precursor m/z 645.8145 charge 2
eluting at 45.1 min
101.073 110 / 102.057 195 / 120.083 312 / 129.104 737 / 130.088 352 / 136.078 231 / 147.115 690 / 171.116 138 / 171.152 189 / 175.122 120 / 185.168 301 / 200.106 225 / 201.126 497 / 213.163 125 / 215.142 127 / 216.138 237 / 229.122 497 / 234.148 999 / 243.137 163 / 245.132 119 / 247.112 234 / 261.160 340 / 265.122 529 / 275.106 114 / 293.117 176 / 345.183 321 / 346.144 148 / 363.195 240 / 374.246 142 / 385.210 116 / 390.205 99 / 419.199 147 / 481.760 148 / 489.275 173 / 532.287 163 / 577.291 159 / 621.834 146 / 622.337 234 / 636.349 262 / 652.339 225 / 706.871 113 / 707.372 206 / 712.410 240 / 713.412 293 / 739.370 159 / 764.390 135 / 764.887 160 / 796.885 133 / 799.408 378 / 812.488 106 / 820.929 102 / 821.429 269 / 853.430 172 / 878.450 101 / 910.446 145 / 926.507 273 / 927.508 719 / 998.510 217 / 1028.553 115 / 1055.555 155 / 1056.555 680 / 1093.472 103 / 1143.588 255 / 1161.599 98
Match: EYAQFYDLNK
ID confidence: 99%
Elemental formula: C60H83N13O19
Monoisotopic mass: 1289.5928 Da
Share of listed intensity explained: 33%
Organism: Brochothrix thermosphacta
Precursor neutral mass: 1289.614 Da
Peak labels: y1+ 147.115 | y2+ 261.160 | y3+ 374.246 | y4+ 489.275 | y5+ 652.339 | y6+ 799.408 | y8+ 998.510 | b2+ 293.117 | y1-H2O+ 129.104 | y1-NH3+ 130.088 | y7-NH3+ 910.446 | b2-H2O+ 275.106 | b3-H2O+ 346.144 | a1+ 102.057 | a2+ 265.122 | immonium Q 101.073 | immonium F 120.083 | immonium Y 136.078

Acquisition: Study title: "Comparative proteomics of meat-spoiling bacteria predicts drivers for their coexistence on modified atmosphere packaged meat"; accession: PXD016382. The sample: material: bacterial cells; medium: meat simulation medium; time: exponential growth phase. For digestion, trypsin was used. The mass spectrometer used was Q Exactive HF-X, with HCD as the fragmentation method.